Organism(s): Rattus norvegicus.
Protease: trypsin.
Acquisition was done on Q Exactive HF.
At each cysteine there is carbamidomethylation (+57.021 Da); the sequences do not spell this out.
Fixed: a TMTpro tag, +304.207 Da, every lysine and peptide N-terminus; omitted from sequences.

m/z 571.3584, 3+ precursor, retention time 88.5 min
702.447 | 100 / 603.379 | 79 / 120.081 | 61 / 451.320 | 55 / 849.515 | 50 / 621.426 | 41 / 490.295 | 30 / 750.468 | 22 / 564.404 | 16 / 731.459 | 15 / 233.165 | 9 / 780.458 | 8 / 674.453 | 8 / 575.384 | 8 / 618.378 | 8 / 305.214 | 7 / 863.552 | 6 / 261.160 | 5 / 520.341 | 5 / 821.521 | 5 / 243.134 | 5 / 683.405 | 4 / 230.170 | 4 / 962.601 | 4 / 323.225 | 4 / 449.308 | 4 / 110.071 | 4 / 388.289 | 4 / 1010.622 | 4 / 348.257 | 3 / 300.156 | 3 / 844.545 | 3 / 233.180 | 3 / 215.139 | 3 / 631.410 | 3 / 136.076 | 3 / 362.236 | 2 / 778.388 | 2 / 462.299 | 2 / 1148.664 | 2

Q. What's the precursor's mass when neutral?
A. Result 1711.053 Da; calc: (m/z − 1.00728) × 3.

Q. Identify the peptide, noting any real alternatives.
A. GQLVFLEGLK
ID confidence: 0.99

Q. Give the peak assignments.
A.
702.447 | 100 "b_4" / 603.379 | 79 "b_3" / 120.081 | 61 "immonium F" / 451.320 | 55 "y_1" / 849.515 | 50 "b_5" / 621.426 | 41 "y_3" / 490.295 | 30 "b_2" / 750.468 | 22 "y_4" / 564.404 | 16 "y_2" / 731.459 | 15 "none" / 233.165 | 9 "int(FL-CO)" / 780.458 | 8 "none" / 674.453 | 8 "a_4" / 575.384 | 8 "a_3" / 618.378 | 8 "none" / 305.214 | 7 "whole tag" / 863.552 | 6 "y_5" / 261.160 | 5 "int(FL)" / 520.341 | 5 "none" / 821.521 | 5 "a_5" / 243.134 | 5 "int(LE)" / 683.405 | 4 "none" / 230.170 | 4 "none" / 962.601 | 4 "b_6" / 323.225 | 4 "none" / 449.308 | 4 "none" / 110.071 | 4 "none" / 388.289 | 4 "none" / 1010.622 | 4 "y_6" / 348.257 | 3 "none" / 300.156 | 3 "int(LEG)" / 844.545 | 3 "none" / 233.180 | 3 "none" / 215.139 | 3 "int(LE-CO)" / 631.410 | 3 "none" / 136.076 | 3 "none" / 362.236 | 2 "b_1" / 778.388 | 2 "none" / 462.299 | 2 "a_2" / 1148.664 | 2 "b_8"